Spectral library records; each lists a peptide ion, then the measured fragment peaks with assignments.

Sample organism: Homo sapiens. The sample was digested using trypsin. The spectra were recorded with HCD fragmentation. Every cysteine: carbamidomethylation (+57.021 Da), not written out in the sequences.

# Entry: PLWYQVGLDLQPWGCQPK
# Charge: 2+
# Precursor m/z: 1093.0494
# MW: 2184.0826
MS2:
101.071	7 [Imm-Q]
129.102	5 [y1-H2O]
136.076	6 [Imm-Y]
147.113	6 [y1]
159.091	52 [Imm-W]
183.149	32 [a2]
211.144	54 [b2]
226.155	5 [y2-H2O]
244.165	23 [y2]
284.139	4 [internal PW]
292.129	11 [internal YQ]
300.170	7 [internal LW]
318.147	8
322.154	14 [internal WY-CO]
350.149	12 [internal WY]
352.201	5
354.214	7 [y3-H2O]
355.195	7 [y3-NH3]
369.228	3 [a3]
372.225	4 [y3]
391.198	4 [internal YQV]
397.223	60 [b3]
433.186	4
461.182	5
478.209	16 [internal WYQ]
478.271	7
480.263	4
496.235	4
501.193	4 [internal PWGC]
502.265	3
508.254	5
518.217	6
532.301	15
538.241	4
560.287	26 [b4]
577.318	11
589.275	27 [y5]
629.249	18 [internal PWGCQ]
643.319	5
660.350	7 [a5]
670.335	4 [b5-H2O]
671.322	6
688.344	34 [b5]
759.423	5 [a6]
770.392	4 [b6-NH3]
775.356	6 [y6]
787.413	20 [b6]
844.430	5 [b7]
854.395	3
855.382	5 [y7-NH3]
872.407	100 [y7]
957.516	4 [b8]
982.456	5
983.442	13 [y8-NH3]
1000.463	5 [y8]
1072.544	7 [b9]
1113.549	19 [y9]
1228.576	18 [y10]
1341.660	7 [y11]
1398.682	45 [y12]
1497.750	16 [y13]
1608.789	6 [y14-NH3]
1625.812	4 [y14]
1788.869	5 [y15]
Assignment confidence: almost certain